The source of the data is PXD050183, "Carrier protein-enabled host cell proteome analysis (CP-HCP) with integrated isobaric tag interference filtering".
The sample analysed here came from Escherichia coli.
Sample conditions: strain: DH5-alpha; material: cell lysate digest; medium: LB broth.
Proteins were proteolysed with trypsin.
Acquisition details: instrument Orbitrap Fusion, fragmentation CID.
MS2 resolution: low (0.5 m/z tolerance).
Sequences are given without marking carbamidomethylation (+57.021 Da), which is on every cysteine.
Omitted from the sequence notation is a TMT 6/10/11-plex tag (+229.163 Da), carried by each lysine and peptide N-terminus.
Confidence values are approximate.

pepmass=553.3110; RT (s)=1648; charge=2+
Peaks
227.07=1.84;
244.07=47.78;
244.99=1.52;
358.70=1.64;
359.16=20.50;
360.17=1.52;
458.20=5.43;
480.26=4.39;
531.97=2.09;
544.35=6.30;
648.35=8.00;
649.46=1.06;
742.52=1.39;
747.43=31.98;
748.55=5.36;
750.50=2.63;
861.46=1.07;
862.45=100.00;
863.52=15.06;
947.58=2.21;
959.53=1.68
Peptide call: ATFVVDPQ (0.99)
Mods: only the fixed ones
Formula: C48[13C]4H81N10[15N]O15
Theoretical neutral mass: 1104.6018 Da
Precursor mass error: +5.1 ppm
Bond coverage: 4 of 7
Organism: Escherichia coli
Observed mass: 1104.607 Da
Cleavage: one end was not made by the enzyme
Ion assignments:
y(2)-NH3	227.07
y(2)	244.07
y(3)	359.16
y(3) isotope	360.17
y(4)	458.20
precursor-H2O++	544.35
b(4)	648.35
b(4) isotope	649.46
b(5)	747.43
b(5) isotope	748.55
b(6)	862.45
b(6) isotope	863.52
b(7)	959.53